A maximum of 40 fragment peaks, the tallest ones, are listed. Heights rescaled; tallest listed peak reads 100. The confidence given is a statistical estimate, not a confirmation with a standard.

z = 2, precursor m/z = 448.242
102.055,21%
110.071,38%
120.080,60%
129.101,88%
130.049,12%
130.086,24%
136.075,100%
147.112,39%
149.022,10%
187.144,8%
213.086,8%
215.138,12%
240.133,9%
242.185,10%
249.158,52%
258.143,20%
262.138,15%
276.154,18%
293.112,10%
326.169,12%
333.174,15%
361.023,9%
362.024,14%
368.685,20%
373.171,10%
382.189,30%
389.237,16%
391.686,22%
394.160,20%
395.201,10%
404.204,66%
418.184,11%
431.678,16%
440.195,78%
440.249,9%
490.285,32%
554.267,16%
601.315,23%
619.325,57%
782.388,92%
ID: IYETLEK
Estimated confidence: 0.99
Chemical formula: C41H66N8O14 | Protein's organism: Blautia producta | Residues whose order the peaks leave open: none
What each peak is: y1 at 147.112 | y2 at 276.154 | y3 at 389.237 | y4 at 490.285 | y5 at 619.325 | y6 at 782.388 | y1-H2O at 129.101 | y1-NH3 at 130.086 | y2-H2O at 258.143 | y5-H2O at 601.315 | a2 at 249.158 | internal TL-CO at 187.144 | internal TL at 215.138 | internal YE at 293.112 | internal YET at 394.160 | imm(E) at 102.055 | imm(Y) at 136.075

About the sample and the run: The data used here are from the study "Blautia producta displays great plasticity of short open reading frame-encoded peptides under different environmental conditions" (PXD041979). Sampled organism(s): Blautia producta ATCC 27340 = DSM 2950. Experimental condition: strain: DSM 2950; genome: CP039126; material: cells; time: exponential phase; medium: YCFA; extract: low-molecular-weight fraction, basic depletion (ACN/TEAB). Proteolysis: trypsin. Frag. method: HCD.